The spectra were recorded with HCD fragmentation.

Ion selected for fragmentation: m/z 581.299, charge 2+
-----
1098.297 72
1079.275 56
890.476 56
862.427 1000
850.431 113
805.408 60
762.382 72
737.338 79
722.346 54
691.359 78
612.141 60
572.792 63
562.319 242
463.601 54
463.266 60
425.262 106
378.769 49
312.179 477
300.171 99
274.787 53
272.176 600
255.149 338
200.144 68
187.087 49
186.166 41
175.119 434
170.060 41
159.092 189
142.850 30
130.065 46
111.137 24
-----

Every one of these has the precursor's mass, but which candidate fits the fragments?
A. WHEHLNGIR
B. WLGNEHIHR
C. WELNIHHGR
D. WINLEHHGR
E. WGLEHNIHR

Selected: B, WLGNEHIHR.

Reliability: 99%
Annotated peaks:
159.092: imm(W)
175.119: y1
272.176: a2
300.171: b2
312.179: y2
425.262: y3
562.319: y4
572.792: precursor-NH3++
691.359: y5
737.338: b6
805.408: y6
862.427: y7